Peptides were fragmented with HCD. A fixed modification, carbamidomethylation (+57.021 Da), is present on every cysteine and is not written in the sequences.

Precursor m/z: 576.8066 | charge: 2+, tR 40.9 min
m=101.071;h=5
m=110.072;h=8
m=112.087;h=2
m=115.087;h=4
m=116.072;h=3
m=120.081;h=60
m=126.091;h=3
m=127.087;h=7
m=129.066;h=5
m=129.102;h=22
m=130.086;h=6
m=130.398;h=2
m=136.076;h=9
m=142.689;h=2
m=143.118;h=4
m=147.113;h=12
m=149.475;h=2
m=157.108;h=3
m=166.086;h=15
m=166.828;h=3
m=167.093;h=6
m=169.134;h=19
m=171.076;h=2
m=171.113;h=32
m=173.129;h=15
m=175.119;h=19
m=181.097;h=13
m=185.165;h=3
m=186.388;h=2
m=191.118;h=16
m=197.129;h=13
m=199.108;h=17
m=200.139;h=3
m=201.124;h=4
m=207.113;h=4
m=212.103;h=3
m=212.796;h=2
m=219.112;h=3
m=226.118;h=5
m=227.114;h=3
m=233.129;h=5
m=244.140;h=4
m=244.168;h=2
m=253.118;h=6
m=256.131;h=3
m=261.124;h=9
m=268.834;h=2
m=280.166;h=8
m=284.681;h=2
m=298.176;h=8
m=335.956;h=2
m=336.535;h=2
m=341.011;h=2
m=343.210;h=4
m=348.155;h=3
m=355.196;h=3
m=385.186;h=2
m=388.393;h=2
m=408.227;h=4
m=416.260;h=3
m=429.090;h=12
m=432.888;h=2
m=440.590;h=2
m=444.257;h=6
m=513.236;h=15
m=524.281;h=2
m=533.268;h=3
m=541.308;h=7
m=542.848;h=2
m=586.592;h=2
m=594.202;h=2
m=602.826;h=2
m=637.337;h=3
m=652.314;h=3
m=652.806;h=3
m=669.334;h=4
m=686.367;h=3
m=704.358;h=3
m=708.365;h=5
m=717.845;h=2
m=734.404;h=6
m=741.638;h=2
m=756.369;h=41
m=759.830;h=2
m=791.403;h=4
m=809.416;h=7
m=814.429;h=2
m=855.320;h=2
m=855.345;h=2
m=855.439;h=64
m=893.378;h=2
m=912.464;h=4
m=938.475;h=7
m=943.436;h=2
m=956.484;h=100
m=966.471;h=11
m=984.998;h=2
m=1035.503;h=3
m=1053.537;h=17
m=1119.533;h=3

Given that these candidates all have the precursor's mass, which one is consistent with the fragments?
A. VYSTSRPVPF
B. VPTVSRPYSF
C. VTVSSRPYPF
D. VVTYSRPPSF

Answer: B

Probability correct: 0.99
Explained peaks:
| m/z | ion |
|---|---|
| 166.09 | y1 +F |
| 253.12 | y2 +S |
| 513.24 | y4 +PY |
| 669.33 | y5 +R |
| 756.37 | y6 +S |
| 855.44 | y7 +V |
| 956.48 | y8 +T |
| 1053.54 | y9 +P |
| 197.13 | b2 +VP |
| 298.18 | b3 +T |
| 652.31 | y5-NH3 |
| 938.48 | y8-H2O |
| 280.17 | b3-H2O |
| 169.13 | a2 |
| 171.11 | internal PT-CO |
| 173.13 | internal TV-CO |
| 181.10 | internal PT-H2O |
| 199.11 | internal PT |
| 201.12 | internal TV |
| 233.13 | internal PY-CO |
| 244.14 | internal SR |
| 261.12 | internal PY |
| 343.21 | internal VSR |
| 348.16 | internal PYS |
| 444.26 | internal TVSR |
| 541.31 | internal PTVSR |
| 112.09 | Imm-R-NH3 |
| 120.08 | Imm-F |
| 136.08 | Imm-Y |